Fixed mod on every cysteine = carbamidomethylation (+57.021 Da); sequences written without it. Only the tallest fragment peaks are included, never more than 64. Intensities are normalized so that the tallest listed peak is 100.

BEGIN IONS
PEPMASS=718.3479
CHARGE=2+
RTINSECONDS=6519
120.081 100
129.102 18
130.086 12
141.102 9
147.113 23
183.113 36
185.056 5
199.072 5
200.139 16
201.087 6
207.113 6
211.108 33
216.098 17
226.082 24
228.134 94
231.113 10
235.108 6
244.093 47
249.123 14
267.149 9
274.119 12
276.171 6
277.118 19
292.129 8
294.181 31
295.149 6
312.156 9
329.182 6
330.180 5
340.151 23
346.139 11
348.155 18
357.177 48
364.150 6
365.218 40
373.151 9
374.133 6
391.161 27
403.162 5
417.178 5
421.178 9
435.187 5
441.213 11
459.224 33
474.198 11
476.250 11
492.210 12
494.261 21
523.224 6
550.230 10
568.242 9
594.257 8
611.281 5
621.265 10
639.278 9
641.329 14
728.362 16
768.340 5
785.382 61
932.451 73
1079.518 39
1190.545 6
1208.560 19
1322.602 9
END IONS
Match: INEFFGSFEAFK 0.99
Molecular formula: C70H94N14O19
Precursor mass error: -0.5 ppm
Explained intensity: 79%
Cleavages seen: 11 of 11
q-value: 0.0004
Precursor neutral mass: 1434.681 Da
Stretches of unproven order: none
Identified fragments: 120.08 (Imm-F), 129.10 (y1-H2O), 130.09 (y1-NH3), 147.11 (y1), 200.14 (a2), 201.09 (internal EA), 207.11 (internal SF-CO), 211.11 (b2-NH3), 216.10 (internal NE-CO), 226.08 (internal NE-H2O), 228.13 (b2), 235.11 (internal SF), 244.09 (internal NE), 249.12 (internal EF-CO), 274.12 (internal FGS-H2O), 276.17 (y2-H2O), 277.12 (internal EF), 292.13 (internal FGS), 294.18 (y2), 329.18 (a3), 340.15 (b3-NH3), 346.14 (internal SFE-H2O), 348.16 (internal FEA), 357.18 (b3), 364.15 (internal SFE), 365.22 (y3), 373.15 (internal NEF-H2O), 391.16 (internal NEF), 435.19 (internal SFEA), 476.25 (y4-H2O), 494.26 (y4), 641.33 (y5), 728.36 (y6), 785.38 (y7), 932.45 (y8), 1079.52 (y9), 1190.55 (y10-H2O), 1208.56 (y10), 1322.60 (y11)

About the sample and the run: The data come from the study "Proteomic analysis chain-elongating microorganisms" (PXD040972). Sample details: organism: Clostridium kluyveri-dominated enrichment culture; material: cell pellet; medium: mineral medium. Peptides were produced with trypsin as the protease. Run on Q Exactive, fragmented with HCD.